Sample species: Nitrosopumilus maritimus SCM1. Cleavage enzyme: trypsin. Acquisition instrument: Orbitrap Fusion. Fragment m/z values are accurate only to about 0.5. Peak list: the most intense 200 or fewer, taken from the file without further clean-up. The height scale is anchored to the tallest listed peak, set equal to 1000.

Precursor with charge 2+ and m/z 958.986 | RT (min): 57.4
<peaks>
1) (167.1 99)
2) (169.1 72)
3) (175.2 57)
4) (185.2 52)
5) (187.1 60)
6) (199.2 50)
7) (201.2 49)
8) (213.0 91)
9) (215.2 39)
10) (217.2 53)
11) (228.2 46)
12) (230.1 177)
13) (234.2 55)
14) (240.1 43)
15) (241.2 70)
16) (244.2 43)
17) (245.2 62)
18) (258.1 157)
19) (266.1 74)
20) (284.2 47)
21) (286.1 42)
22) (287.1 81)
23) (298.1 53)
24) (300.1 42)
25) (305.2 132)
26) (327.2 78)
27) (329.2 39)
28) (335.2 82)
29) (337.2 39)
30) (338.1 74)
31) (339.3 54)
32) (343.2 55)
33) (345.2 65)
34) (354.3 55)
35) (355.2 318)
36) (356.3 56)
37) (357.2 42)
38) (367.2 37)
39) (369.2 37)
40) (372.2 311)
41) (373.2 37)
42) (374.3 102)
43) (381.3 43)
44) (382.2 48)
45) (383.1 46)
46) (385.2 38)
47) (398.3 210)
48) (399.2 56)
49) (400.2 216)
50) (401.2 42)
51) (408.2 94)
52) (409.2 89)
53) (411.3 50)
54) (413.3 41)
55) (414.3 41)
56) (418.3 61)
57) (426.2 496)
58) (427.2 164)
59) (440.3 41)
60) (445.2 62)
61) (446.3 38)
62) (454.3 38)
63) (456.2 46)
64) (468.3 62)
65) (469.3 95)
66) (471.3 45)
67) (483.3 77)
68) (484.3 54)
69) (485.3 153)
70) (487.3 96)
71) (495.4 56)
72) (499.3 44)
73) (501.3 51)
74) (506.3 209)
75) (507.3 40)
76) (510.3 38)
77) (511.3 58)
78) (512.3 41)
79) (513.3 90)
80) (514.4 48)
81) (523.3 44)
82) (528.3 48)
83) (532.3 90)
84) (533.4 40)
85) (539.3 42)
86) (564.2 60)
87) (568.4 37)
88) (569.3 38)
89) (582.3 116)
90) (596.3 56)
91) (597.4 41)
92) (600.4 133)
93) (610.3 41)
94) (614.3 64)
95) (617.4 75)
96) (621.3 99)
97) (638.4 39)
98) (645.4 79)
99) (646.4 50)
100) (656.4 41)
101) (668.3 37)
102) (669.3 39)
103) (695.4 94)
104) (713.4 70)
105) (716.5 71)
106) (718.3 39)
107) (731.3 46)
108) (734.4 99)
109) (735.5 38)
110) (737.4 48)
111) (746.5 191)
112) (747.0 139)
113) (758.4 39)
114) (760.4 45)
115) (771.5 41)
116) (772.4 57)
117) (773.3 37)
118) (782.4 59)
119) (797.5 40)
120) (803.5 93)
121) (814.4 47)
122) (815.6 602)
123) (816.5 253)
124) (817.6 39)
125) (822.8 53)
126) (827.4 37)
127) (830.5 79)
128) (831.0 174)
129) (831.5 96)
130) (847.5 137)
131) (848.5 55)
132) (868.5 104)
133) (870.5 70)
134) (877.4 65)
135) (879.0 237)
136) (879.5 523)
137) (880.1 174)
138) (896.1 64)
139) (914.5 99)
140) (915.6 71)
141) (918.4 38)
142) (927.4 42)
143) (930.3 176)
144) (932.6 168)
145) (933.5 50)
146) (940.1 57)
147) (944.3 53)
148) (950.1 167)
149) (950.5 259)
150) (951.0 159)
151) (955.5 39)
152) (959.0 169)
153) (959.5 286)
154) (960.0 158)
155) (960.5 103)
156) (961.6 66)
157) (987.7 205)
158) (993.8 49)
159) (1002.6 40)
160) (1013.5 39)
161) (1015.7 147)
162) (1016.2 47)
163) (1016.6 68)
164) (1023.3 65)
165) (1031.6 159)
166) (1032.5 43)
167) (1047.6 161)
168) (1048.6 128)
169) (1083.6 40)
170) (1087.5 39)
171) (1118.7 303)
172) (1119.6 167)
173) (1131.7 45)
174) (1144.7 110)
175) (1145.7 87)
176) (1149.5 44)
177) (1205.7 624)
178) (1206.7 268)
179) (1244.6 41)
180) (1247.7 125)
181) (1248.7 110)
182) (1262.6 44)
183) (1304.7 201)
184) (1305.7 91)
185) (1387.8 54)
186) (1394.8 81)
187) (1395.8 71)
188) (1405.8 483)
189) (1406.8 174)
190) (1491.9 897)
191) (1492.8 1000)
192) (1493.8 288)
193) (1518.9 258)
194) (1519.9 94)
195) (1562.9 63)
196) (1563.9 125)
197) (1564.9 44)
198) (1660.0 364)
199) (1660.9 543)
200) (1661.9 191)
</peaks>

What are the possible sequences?
C(+57.02)PPAPFEASLLIDSMLR (confident, 99%)

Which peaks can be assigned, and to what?
175.2 y1; 230.1 a2; 240.1 b2-H2O; 258.1 b2; 327.2 a3; 337.2 b3-H2O; 355.2 b3; 356.3 b3+i; 398.3 a4; 408.2 b4-H2O; 426.2 b4; 427.2 b4+i; 495.4 a5; 506.3 y4; 507.3 y4+i; 523.3 b5; 621.3 y5; 716.5 y6-H2O; 734.4 y6; 735.5 y6+i; 746.5 y13(2+); 771.5 a7; 847.5 y7; 848.5 y7+i; 870.5 b8; 879.0 y16(2+); 950.1 precursor-H2O(2+); 1047.6 y9; 1048.6 y9+i; 1118.7 y10; 1119.6 y10+i; 1247.7 y11; 1248.7 y11+i; 1394.8 y12; 1395.8 y12+i; 1491.9 y13; 1492.8 y13+i; 1562.9 y14; 1660.0 y15

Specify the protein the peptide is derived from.
FAD-dependent pyridine nucleotide-disulphide oxidoreductase (Nmar_1785, A9A3Y1), residues 158 to 174.

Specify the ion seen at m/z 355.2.
The peak at m/z 355.2 is assigned to b3, which represents the first 3 residues (CPP), charge 1+.

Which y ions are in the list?
y1, y4, y5, y6, y7, y9, y10, y11, y12, y13, y14, y15 and y16.

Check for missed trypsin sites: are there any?
Zero missed sites.